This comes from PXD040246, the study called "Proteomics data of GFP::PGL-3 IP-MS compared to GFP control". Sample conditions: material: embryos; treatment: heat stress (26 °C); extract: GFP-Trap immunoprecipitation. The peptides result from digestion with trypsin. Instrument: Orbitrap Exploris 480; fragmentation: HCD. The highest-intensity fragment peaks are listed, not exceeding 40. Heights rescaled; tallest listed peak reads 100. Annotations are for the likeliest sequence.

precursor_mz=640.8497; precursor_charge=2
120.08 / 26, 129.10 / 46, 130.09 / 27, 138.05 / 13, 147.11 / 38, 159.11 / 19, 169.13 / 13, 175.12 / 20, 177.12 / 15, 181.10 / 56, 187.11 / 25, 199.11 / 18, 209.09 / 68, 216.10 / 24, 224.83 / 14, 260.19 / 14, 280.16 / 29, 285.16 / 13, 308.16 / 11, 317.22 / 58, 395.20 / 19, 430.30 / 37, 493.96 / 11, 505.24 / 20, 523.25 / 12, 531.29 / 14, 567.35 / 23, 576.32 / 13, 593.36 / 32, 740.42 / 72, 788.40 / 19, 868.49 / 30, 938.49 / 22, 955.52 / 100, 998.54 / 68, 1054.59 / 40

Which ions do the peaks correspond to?
m/z 955.52: y8
m/z 740.42: y6
m/z 209.09: b2-H2O
m/z 317.22: y3
m/z 129.10: y1-H2O
m/z 1054.59: y9
m/z 147.11: y1
m/z 430.30: y4
m/z 593.36: y5
m/z 868.49: y7
m/z 130.09: y1-NH3
m/z 120.08: imm(F)
m/z 187.11: int VS
m/z 216.10: int SQ
m/z 938.49: y8-NH3
m/z 159.11: int VS-CO
m/z 395.20: b4-H2O
m/z 199.11: a2
m/z 260.19: y2
m/z 576.32: y10(2+)
m/z 523.25: b5-H2O
m/z 308.16: b3-H2O

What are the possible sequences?
EPVSQFYLGIK (prob. 99%)

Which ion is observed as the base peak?
Peak m/z 955.52 -> y8: the last 8 residues (SQFYLGIK), charge 1+.

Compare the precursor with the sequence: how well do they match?
The calculated m/z comes out at 640.8479, for an error of +2.8 ppm.

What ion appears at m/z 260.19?
The ion y2 gives the peak at m/z 260.19; it corresponds to the last 2 residues (IK), charge 1+.

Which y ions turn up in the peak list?
y1, y2, y3, y4, y5, y6, y7, y8, y9 and y10.